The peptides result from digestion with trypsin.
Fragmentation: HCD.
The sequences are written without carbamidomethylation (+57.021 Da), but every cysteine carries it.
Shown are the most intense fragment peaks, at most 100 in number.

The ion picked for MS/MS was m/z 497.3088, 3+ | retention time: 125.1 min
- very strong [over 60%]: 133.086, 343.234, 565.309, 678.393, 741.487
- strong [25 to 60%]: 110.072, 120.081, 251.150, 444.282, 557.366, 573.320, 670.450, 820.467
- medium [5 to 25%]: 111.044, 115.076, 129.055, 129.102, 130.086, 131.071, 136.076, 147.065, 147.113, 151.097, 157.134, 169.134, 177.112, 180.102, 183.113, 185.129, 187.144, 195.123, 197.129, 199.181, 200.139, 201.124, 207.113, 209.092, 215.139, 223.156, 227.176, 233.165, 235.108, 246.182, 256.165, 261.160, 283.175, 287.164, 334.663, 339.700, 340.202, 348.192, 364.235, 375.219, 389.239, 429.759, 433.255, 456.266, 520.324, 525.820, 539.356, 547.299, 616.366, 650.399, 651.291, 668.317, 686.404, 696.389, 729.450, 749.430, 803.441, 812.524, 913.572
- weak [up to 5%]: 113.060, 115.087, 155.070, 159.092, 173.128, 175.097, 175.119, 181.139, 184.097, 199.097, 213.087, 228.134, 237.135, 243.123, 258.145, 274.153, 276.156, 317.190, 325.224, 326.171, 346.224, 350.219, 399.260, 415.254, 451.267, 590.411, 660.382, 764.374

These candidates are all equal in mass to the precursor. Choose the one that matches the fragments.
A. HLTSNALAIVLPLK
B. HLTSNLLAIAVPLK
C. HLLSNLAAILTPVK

C

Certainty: 0.99
Interpreted peaks:
H immonium 110.072
y(1)-18 129.102
y(1)-17 130.086
y(1) 147.113
internal LA-28 157.134
internal PV-28 169.134
internal LS-28 173.128
internal LS-18 183.113
internal LA 185.129
internal LT-28 187.144
internal PV 197.129
internal LL-28 199.181
internal NL-28 200.139
internal LS 201.124
internal LT 215.139
a(2) 223.156
internal LL 227.176
internal NL 228.134
y(2) 246.182
b(2) 251.150
internal LAA 256.165
b(5)-18(2+) 274.153
y(3)-18 325.224
b(6)(2+) 339.700
y(3) 343.234
b(3)-18 346.224
b(3) 364.235
b(7)(2+) 375.219
internal AILT 399.260
b(4)-18 433.255
y(4) 444.282
b(4) 451.267
y(10)(2+) 520.324
y(5)-18 539.356
b(5)-18 547.299
y(5) 557.366
b(5) 565.309
a(6) 650.399
b(6)-18 660.382
y(6) 670.450
b(6) 678.393
y(7) 741.487
b(7) 749.430
b(8)-17 803.441
y(8) 812.524
b(8) 820.467